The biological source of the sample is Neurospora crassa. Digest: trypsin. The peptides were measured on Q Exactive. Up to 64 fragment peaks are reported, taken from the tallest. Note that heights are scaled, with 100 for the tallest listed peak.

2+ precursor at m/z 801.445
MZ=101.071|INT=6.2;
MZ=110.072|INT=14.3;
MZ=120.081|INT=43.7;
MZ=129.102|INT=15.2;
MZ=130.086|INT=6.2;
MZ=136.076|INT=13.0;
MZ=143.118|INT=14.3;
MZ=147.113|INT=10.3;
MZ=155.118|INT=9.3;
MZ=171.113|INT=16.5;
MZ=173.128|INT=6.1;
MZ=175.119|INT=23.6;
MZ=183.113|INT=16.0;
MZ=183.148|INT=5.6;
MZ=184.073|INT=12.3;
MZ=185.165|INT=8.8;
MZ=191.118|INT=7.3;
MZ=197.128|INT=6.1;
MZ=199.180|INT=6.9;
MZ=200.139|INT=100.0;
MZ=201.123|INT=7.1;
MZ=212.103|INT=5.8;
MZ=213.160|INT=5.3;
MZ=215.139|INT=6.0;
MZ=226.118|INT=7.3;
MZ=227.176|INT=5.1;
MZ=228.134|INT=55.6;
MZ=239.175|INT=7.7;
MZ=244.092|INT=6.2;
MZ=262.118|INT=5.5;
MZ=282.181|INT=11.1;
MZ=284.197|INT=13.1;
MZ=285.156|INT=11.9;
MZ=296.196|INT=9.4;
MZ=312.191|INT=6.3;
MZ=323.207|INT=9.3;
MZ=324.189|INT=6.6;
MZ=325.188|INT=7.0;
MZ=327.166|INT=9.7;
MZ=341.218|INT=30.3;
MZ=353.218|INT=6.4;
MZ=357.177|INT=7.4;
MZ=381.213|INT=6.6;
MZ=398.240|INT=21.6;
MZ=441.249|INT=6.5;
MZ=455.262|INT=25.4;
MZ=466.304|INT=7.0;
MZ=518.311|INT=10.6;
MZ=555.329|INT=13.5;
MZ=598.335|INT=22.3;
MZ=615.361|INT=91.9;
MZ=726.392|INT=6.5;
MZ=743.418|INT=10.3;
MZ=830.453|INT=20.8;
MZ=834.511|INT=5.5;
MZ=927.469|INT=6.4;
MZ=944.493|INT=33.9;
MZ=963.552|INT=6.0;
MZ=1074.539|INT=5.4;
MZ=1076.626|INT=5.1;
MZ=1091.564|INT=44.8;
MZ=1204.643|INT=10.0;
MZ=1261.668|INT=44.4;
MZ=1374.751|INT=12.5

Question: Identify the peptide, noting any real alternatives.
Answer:
* NLLGLFNSQPPFVR: 0.99

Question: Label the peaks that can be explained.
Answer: 101.071 is immonium Q; 120.081 is immonium F; 143.118 is internal-LG-CO; 171.113 is internal-LG; 175.119 is y1; 199.180 is internal-LL-CO; 200.139 is a2; 226.118 is internal-QP; 227.176 is internal-LL; 228.134 is b2; 262.118 is internal-FN; 284.197 is internal-LLG; 323.207 is b3-H2O; 324.189 is b3-NH3; 341.218 is b3; 381.213 is b4-NH3; 398.240 is b4; 441.249 is internal-PPFV; 518.311 is y4; 598.335 is y5-NH3; 615.361 is y5; 726.392 is y6-NH3; 743.418 is y6; 830.453 is y7; 927.469 is y8-NH3; 944.493 is y8; 1074.539 is y9-NH3; 1091.564 is y9; 1204.643 is y10; 1261.668 is y11; 1374.751 is y12

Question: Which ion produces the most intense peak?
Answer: Identity of m/z 200.139: a2 - the first 2 residues (NL), charge 1+, minus CO.

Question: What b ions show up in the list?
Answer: b2, b3 and b4.

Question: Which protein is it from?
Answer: Thiamine-phosphate pyrophosphorylase (NCU11173, A7UVT5), residues 217 to 230.

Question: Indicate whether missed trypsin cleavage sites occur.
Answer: Missed sites: 0.